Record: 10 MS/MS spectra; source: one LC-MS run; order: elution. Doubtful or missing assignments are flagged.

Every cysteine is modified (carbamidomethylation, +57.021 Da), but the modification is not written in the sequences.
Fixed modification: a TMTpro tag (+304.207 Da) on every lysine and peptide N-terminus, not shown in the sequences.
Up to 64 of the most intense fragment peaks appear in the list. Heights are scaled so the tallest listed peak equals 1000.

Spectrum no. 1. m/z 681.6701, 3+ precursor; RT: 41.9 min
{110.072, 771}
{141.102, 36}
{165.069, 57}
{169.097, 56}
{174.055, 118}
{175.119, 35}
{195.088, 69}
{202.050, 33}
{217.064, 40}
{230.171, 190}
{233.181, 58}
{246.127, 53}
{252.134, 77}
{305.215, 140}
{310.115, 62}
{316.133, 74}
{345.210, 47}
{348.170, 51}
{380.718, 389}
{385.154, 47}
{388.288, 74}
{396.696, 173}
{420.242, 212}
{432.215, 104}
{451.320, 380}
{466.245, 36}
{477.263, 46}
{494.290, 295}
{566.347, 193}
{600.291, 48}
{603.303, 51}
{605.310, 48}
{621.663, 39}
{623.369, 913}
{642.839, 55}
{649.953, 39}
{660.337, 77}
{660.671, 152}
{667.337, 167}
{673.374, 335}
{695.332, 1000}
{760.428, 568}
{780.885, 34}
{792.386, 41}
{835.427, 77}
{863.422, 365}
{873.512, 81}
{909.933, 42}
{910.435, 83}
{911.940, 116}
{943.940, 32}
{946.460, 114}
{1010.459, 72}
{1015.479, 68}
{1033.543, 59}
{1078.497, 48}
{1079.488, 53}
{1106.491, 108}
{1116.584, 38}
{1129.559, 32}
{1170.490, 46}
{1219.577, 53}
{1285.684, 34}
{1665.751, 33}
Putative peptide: DGW(diox)PAM(ox)CIHGDK, probability 90%
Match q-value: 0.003
Protein's organism: Homo sapiens
Stretches of unproven order: none
Labelled peaks: 110.072 is imm(H), 141.102 is int. PA-CO, 169.097 is int. PA, 195.088 is int. HG, 305.215 is cleaved tag, 310.115 is int. HGD, 316.133 is int. PAM(ox), 380.718 is y_4++, 420.242 is b_1, 451.320 is y_1, 477.263 is b_2, 566.347 is y_2, 623.369 is y_3, 660.337 is p-CH4SO+++, 660.671 is p-CH4SO+++ iso1, 667.337 is a_3, 695.332 is b_3, 760.428 is y_4, 792.386 is b_4, 835.427 is a_5, 863.422 is b_5, 873.512 is y_5, 946.460 is b_6-CH4SO, 1010.459 is b_6, 1033.543 is y_6, 1106.491 is b_7-CH4SO, 1116.584 is y_7-CH4SO, 1170.490 is b_7, 1219.577 is b_8-CH4SO

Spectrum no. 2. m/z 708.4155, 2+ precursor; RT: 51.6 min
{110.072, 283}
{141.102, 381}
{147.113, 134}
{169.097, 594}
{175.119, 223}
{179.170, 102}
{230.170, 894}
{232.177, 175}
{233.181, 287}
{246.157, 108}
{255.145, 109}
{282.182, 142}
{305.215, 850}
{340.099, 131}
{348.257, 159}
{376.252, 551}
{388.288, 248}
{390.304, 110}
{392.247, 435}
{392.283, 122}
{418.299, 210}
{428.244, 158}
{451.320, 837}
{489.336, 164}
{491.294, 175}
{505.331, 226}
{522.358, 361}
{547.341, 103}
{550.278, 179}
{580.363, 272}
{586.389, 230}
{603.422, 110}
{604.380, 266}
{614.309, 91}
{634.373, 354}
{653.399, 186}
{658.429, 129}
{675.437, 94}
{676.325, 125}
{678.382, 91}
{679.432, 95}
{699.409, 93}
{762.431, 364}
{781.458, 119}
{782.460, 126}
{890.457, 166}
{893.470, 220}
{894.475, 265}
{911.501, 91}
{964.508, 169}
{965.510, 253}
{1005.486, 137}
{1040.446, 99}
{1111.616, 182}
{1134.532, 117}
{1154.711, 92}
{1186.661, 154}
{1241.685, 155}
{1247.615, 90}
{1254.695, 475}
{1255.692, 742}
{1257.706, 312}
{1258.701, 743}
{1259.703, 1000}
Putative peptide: LEMATNK picked at isotope +1, probability 35%; or LMDVMAK, probability 15%
More than one peptide fits the precursor and some of the fragments.
Labelled peaks, assuming the first: 305.215 is cleaved tag, 390.304 is a_1, 418.299 is b_1, 451.320 is y_1, 547.341 is b_2, 678.382 is b_3, 964.508 is b_6, 965.510 is b_6 iso1

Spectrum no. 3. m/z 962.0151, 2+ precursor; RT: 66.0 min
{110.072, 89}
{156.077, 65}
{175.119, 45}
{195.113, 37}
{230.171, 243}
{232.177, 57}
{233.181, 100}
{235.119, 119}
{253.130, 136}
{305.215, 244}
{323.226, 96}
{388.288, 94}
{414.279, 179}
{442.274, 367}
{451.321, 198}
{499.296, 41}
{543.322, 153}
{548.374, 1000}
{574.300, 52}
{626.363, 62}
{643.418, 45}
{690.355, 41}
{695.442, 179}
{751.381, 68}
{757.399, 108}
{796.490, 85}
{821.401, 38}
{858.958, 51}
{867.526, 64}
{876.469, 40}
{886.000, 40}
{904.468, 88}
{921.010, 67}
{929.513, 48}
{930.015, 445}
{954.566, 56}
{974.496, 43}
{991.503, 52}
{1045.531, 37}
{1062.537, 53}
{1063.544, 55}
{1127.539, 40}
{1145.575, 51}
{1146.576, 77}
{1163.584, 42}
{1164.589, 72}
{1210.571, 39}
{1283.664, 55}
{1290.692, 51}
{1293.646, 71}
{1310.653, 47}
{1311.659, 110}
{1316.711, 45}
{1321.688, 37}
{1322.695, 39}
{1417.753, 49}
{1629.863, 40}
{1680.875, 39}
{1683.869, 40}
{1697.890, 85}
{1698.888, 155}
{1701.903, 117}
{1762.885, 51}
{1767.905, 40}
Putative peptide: HTM(ox)MFSATFPK picked at isotope +1, probability 80%; or HTMM(ox)FSATFPK picked at isotope +1, probability 15%
The site of the modification is ambiguous.
Labelled peaks, assuming the first: 110.072 is imm(H), 305.215 is cleaved tag, 414.279 is a_1, 442.274 is b_1, 451.321 is y_1, 543.322 is b_2, 548.374 is y_2, 626.363 is b_3-CH4SO, 690.355 is b_3, 695.442 is y_3, 757.399 is b_4-CH4SO, 796.490 is y_4, 821.401 is b_4, 867.526 is y_5, 904.468 is b_5-CH4SO, 929.513 is p-CH4SO++, 930.015 is p-CH4SO++ iso1, 954.566 is y_6, 991.503 is b_6-CH4SO, 1062.537 is b_7-CH4SO, 1063.544 is b_7-CH4SO iso1, 1163.584 is b_8-CH4SO, 1164.589 is b_8-CH4SO iso1, 1310.653 is b_9-CH4SO, 1311.659 is b_9-CH4SO iso1

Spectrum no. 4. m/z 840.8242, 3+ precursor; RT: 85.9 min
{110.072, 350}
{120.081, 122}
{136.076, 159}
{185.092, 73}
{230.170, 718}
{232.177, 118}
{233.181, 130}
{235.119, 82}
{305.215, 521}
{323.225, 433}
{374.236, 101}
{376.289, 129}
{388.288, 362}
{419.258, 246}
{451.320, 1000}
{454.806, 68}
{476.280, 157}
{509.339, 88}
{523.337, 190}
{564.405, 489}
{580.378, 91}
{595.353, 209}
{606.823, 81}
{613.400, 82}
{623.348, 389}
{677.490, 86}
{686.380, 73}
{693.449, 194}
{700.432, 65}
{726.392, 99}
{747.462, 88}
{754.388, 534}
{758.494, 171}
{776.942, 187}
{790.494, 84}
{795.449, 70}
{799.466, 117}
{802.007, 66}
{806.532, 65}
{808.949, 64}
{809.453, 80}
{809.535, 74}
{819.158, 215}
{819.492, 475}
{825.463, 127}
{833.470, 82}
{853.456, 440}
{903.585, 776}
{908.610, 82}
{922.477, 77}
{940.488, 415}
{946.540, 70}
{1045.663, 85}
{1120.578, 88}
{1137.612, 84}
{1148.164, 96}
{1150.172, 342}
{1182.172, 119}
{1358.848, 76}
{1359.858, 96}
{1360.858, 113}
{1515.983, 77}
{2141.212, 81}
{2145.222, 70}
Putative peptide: NGFMVSPM(ox)KPLEIK picked at isotope +1, probability 98%
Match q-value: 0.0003
Protein's organism: Homo sapiens
Stretches of unproven order: P7-K9
Labelled peaks: 120.081 is imm(F), 185.092 is int. SP, 305.215 is cleaved tag, 419.258 is b_1, 451.320 is y_1, 476.280 is b_2, 564.405 is y_2, 595.353 is a_3, 623.348 is b_3, 693.449 is y_3, 726.392 is a_4, 754.388 is b_4, 758.494 is y_8-CH4SO++, 790.494 is y_8++, 806.532 is y_4, 808.949 is b_9++, 809.453 is b_9++ iso1, 819.158 is p-CH4SO+++, 819.492 is p-CH4SO+++ iso1, 825.463 is a_5, 853.456 is b_5, 903.585 is y_5, 922.477 is b_6-H2O, 940.488 is b_6, 1120.578 is b_8-CH4SO, 1515.983 is y_8-CH4SO

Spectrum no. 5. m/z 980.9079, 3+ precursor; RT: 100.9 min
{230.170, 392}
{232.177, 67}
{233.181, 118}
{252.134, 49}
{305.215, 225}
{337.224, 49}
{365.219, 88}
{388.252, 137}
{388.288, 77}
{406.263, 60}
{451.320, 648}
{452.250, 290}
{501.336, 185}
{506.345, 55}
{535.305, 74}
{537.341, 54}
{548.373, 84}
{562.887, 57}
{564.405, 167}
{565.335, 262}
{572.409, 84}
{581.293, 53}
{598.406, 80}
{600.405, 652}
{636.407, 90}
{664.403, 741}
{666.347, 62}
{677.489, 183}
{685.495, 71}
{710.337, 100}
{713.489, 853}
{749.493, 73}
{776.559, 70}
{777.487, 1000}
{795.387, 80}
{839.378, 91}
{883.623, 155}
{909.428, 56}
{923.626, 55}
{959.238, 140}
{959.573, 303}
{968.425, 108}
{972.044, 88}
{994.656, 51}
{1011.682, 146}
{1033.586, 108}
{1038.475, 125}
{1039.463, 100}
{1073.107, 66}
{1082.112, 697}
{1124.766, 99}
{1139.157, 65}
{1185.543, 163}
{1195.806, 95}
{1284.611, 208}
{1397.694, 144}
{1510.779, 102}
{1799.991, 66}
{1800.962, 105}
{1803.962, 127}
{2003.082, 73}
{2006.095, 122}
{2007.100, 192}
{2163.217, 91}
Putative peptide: M(ox)LVIPPGLSEEEEALQKK picked at isotope +1, probability 99%
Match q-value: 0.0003
Protein's organism: Homo sapiens
Stretches of unproven order: P6-E13
Labelled peaks: 252.134 is int. PPG, 305.215 is cleaved tag, 365.219 is int. IPPG, 451.320 is y_1, 452.250 is b_1, 501.336 is b_2-CH4SO, 506.345 is y_3++, 537.341 is a_2, 562.887 is y_4++, 565.335 is b_2, 581.293 is int. PPGLSE, 598.406 is y_5++, 600.405 is b_3-CH4SO, 636.407 is a_3, 664.403 is b_3, 713.489 is b_4-CH4SO, 749.493 is a_4, 777.487 is b_4, 883.623 is y_2, 959.238 is p-CH4SO+++, 959.573 is p-CH4SO+++ iso1, 994.656 is y_3-NH3, 1011.682 is y_3, 1033.586 is y_13++, 1073.107 is y_14-H2O++, 1082.112 is y_14++, 1124.766 is y_4, 1195.806 is y_5, 2163.217 is y_14

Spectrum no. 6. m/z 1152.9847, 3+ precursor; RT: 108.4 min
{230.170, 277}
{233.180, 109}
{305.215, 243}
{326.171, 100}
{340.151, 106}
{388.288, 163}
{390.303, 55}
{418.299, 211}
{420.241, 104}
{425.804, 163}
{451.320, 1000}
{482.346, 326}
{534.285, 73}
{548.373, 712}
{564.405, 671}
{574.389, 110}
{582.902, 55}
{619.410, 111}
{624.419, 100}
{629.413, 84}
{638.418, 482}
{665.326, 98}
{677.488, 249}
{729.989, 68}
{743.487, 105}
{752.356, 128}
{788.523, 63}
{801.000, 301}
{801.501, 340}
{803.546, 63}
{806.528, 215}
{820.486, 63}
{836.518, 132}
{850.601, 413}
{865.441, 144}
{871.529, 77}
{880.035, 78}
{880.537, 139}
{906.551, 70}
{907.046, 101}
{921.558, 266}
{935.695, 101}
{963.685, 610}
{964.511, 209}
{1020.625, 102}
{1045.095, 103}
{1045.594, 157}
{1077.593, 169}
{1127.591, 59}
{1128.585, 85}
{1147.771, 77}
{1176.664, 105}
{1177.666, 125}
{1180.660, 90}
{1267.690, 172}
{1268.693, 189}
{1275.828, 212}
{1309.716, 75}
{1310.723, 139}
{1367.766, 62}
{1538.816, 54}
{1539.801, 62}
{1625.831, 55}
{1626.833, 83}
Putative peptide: LKIPSQPLDASASGDVSCVDEILK picked at isotope +2, probability 99%
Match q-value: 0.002
Protein's organism: Homo sapiens
Stretches of unproven order: P4-S5, P7-L8, G14-D15
Labelled peaks: 305.215 is cleaved tag, 326.171 is int. PLD, 390.303 is a_1, 418.299 is b_1, 425.804 is b_2++, 451.320 is y_1, 482.346 is b_3++, 564.405 is y_2, 574.389 is b_5++, 629.413 is b_6-H2O++, 638.418 is b_6++, 677.488 is y_3, 743.487 is b_8++, 788.523 is y_4-H2O, 801.000 is b_9++, 801.501 is b_9++ iso1, 806.528 is y_4, 836.518 is b_10++, 850.601 is b_2, 871.529 is b_11-NH3++, 880.035 is b_11++, 880.537 is b_11++ iso1, 906.551 is b_12-H2O++, 907.046 is b_12-NH3++, 921.558 is y_5, 935.695 is a_3, 963.685 is b_3, 1020.625 is y_6, 1045.095 is b_15++, 1045.594 is b_15++ iso1, 1147.771 is b_5, 1180.660 is y_7, 1267.690 is y_8, 1268.693 is y_8 iso1, 1275.828 is b_6, 1538.816 is y_11, 1625.831 is y_12, 1626.833 is y_12 iso1

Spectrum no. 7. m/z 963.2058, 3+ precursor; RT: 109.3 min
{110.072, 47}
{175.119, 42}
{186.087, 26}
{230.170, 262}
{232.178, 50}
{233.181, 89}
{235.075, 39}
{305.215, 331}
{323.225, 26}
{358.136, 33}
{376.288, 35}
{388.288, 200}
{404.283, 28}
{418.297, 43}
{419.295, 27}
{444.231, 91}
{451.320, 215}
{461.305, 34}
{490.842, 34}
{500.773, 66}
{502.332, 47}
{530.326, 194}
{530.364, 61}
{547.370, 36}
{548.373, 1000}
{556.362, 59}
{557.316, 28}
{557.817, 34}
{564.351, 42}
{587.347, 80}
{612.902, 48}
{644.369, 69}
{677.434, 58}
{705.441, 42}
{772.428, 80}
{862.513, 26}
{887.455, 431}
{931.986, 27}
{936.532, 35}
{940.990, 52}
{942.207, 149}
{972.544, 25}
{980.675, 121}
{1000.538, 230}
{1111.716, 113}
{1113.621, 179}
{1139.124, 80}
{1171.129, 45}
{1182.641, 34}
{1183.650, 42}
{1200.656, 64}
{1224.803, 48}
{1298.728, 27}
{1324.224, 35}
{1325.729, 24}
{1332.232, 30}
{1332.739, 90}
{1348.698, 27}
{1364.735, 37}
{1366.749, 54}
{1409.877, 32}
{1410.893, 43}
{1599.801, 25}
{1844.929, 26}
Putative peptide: PQGGQDILSMM(ox)GQLMKPK, probability 60%; or PQGGQDILSM(ox)MGQLMKPK, probability 40%
The site of the modification is ambiguous.
Protein's organism: Homo sapiens
Labelled peaks, assuming the first: 186.087 is int. QG, 305.215 is cleaved tag, 358.136 is int. GGQD, 451.320 is y_1, 490.842 is y_3++, 502.332 is a_2, 530.326 is b_2, 530.364 is y_2-H2O, 548.373 is y_2, 556.362 is y_4++, 564.351 is int. MK, 587.347 is b_3, 612.902 is y_5++, 644.369 is b_4, 677.434 is int. LMK, 705.441 is y_7++, 772.428 is b_5, 887.455 is b_6, 972.544 is a_7, 980.675 is y_3, 1000.538 is b_7, 1111.716 is y_4, 1113.621 is b_8, 1171.129 is y_16-NH3++, 1182.641 is b_9-H2O, 1183.650 is b_9-H2O iso1, 1200.656 is b_9, 1224.803 is y_5, 1409.877 is y_7

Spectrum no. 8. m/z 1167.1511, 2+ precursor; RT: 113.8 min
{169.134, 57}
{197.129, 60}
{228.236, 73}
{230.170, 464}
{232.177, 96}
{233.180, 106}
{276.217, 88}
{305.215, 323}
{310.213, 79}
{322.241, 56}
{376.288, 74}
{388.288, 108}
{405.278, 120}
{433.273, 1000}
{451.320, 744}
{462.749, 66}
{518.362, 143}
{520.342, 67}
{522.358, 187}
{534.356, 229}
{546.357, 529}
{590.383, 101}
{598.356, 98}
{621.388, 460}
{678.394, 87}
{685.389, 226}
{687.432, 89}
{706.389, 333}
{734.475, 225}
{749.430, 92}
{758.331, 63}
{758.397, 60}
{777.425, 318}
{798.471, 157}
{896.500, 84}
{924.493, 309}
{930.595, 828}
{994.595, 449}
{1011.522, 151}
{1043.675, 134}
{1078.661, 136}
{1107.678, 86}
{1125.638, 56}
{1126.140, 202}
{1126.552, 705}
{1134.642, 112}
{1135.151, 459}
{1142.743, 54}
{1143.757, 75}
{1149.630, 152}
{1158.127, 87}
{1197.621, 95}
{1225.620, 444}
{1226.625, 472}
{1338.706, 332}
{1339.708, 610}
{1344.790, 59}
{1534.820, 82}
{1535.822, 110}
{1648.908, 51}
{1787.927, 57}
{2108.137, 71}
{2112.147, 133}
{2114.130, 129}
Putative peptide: QICAFSDVLPVLSM(ox)K picked at isotope +1, probability 99%
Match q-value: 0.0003
Protein's organism: Homo sapiens
Stretches of unproven order: P10-V11
Labelled peaks: 169.134 is int. PV-CO, 197.129 is int. PV, 305.215 is cleaved tag, 310.213 is int. VLP, 405.278 is a_1, 433.273 is b_1, 451.320 is y_1, 518.362 is a_2, 534.356 is y_2-CH4SO, 546.357 is b_2, 598.356 is y_2, 621.388 is y_3-CH4SO, 678.394 is a_3, 685.389 is y_3, 706.389 is b_3, 734.475 is y_4-CH4SO, 749.430 is a_4, 777.425 is b_4, 798.471 is y_4, 896.500 is a_5, 924.493 is b_5, 930.595 is y_6-CH4SO, 994.595 is y_6, 1011.522 is b_6, 1043.675 is y_7-CH4SO, 1107.678 is y_7, 1126.552 is b_7, 1134.642 is p-CH4SO++, 1135.151 is p-CH4SO++ iso1, 1142.743 is y_8-CH4SO, 1158.127 is p-NH3++, 1197.621 is a_8, 1225.620 is b_8, 1226.625 is b_8 iso1, 1338.706 is b_9, 1339.708 is b_9 iso1, 1534.820 is b_11, 1535.822 is b_11 iso1

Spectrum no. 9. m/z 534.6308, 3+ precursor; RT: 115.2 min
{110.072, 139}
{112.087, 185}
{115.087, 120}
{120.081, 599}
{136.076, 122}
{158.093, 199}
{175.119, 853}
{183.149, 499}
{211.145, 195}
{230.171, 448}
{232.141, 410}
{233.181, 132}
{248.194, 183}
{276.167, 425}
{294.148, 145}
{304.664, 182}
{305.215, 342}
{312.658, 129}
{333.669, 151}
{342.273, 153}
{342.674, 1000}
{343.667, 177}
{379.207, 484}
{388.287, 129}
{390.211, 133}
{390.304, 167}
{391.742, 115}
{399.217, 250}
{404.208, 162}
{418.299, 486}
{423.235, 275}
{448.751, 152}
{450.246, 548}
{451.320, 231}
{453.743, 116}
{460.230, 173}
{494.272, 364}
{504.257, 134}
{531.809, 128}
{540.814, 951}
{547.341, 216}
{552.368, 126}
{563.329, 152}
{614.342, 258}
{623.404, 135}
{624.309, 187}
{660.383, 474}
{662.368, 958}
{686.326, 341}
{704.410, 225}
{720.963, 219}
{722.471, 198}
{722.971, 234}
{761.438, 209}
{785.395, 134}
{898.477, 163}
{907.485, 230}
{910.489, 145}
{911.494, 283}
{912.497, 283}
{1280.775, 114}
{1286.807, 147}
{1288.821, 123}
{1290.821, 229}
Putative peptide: LEDVLPLAFTR with an aluminium ion in place of three protons (+23.958 Da) (unlocalised), probability 90%
Protein's organism: Homo sapiens
Labelled peaks: 112.087 is imm(R-NH3), 120.081 is imm(F), 158.093 is y_1-NH3, 175.119 is y_1, 276.167 is y_2, 305.215 is cleaved tag, 390.304 is a_1, 418.299 is b_1, 423.235 is y_3, 494.272 is y_4, 547.341 is b_2, 686.326 is b_3, 704.410 is y_6, 785.395 is b_4, 898.477 is b_5

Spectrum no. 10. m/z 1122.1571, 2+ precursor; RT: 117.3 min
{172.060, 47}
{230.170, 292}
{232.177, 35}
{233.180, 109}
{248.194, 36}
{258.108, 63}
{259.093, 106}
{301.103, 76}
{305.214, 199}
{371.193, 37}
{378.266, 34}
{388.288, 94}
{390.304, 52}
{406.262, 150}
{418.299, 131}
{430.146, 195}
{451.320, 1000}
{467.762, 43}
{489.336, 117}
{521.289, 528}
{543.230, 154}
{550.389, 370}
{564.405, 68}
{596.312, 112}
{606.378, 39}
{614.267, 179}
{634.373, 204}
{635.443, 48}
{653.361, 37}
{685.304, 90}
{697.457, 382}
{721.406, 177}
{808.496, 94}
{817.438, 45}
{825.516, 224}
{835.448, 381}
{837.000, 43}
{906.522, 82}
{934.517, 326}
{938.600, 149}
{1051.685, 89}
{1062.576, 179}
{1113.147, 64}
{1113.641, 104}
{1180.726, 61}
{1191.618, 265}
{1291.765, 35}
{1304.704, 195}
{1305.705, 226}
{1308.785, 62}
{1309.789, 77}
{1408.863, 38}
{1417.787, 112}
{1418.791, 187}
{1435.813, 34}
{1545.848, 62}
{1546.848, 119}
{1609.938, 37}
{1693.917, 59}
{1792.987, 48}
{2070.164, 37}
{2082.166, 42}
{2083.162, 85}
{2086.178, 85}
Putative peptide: TDLSNVQELLQFVK picked at isotope +1, probability 99%
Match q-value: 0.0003
Protein's organism: Homo sapiens
Stretches of unproven order: none
Labelled peaks: 258.108 is int. QE, 305.214 is cleaved tag, 371.193 is int. QEL, 378.266 is a_1, 406.262 is b_1, 451.320 is y_1, 521.289 is b_2, 550.389 is y_2, 606.378 is a_3, 634.373 is b_3, 697.457 is y_3, 721.406 is b_4, 808.496 is y_4-NH3, 817.438 is b_5-H2O, 825.516 is y_4, 835.448 is b_5, 906.522 is a_6, 934.517 is b_6, 938.600 is y_5, 1051.685 is y_6, 1062.576 is b_7, 1113.147 is p-NH3++, 1113.641 is p-NH3++ iso1, 1180.726 is y_7, 1191.618 is b_8, 1291.765 is y_8-NH3, 1304.704 is b_9, 1305.705 is b_9 iso1, 1308.785 is y_8, 1309.789 is y_8 iso1, 1417.787 is b_10, 1418.791 is b_10 iso1, 1545.848 is b_11, 1546.848 is b_11 iso1

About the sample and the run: Conditions of this sample: organism: Homo sapiens; influenza A virus; strain: A549; material: cells; fraction: F13. The protein sample was treated with trypsin for digestion. Fragmentation used: HCD.